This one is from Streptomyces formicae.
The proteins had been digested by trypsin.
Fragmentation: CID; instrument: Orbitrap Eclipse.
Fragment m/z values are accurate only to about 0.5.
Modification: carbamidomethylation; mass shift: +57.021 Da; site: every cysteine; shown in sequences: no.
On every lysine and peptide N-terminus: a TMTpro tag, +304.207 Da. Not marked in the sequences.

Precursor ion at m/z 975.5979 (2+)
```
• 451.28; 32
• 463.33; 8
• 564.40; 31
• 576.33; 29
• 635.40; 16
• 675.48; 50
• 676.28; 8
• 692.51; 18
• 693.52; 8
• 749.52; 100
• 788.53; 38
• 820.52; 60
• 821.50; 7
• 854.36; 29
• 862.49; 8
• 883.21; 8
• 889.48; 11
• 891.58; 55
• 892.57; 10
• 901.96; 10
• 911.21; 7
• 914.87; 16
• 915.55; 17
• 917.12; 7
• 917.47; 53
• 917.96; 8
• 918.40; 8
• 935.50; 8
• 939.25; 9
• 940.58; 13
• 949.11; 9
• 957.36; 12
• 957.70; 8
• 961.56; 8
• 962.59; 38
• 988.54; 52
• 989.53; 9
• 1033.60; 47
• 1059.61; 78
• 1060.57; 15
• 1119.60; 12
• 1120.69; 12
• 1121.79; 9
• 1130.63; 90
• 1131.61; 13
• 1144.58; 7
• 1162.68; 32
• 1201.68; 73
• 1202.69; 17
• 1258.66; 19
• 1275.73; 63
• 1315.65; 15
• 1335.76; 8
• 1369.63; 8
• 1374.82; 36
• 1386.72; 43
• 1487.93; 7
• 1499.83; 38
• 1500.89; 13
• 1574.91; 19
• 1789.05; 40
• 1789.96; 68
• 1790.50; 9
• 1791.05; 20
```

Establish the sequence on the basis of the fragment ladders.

Neutral mass 1949.181 Da (precursor m/z 975.5979, 2+).

Reading the y ions from the C-terminus, with water plus a proton (19.018) as the start:
y1 451.28: +432.26 = K(+304.21)
y2 564.40: +113.12 = L/I
y3 635.40: +71.00 = A
y4 692.51: +57.11 = G
y5 749.52: +57.01 = G
y6 820.52: +71.00 = A
y7 891.58: +71.06 = A
y8 962.59: +71.01 = A
y9 1033.60: +71.01 = A
y10 1162.68: +129.08 = E
y11 1275.73: +113.05 = L/I
y12 1374.82: +99.09 = V
y13 1487.93: +113.11 = L/I
y14 1574.91: +86.98 = S
From the last y ion to the whole peptide (MH+): 375.28 = A with the terminal +304.21

We read the b series from the N-terminus, starting from a proton (1.007):
b2 463.33: +462.32 = a gap that fits A + S, or G + T, after taking off the terminal +304.21 (order open)
b3 576.33: +113.00 = L/I
b4 675.48: +99.15 = V
b5 788.53: +113.05 = L/I
b6 917.47: +128.94 = E
b7 988.54: +71.07 = A
b8 1059.61: +71.07 = A
b9 1130.63: +71.02 = A
b10 1201.68: +71.05 = A
b11 1258.66: +56.98 = G
b12 1315.65: +56.99 = G
b13 1386.72: +71.07 = A
b14 1499.83: +113.11 = L/I
Gap between the last b ion and the whole peptide (MH+, less water): 432.35 = K(+304.21)

The spectrum matches ASLVLEAAAAGGALK, whose calculated mass is 1949.181 Da. Note that the steps do not separate L from I.

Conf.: high, 99%
Explained peaks:
mz,ion
451.28,y1
564.40,y2
635.40,y3
692.51,y4
749.52,y5
820.52,y6
891.58,y7
962.59,y8
1033.60,y9
1162.68,y10
1275.73,y11
1374.82,y12
1487.93,y13
1574.91,y14
463.33,b2
576.33,b3
675.48,b4
788.53,b5
917.47,b6
988.54,b7
1059.61,b8
1130.63,b9
1201.68,b10
1258.66,b11
1315.65,b12
1386.72,b13
1499.83,b14
1144.58,y10-H2O
889.48,a6
676.28,b4 isotope
693.52,y4 isotope
821.50,y6 isotope
892.57,y7 isotope
989.53,b7 isotope
1060.57,b8 isotope
1131.61,b9 isotope
1202.69,b10 isotope
1500.89,b14 isotope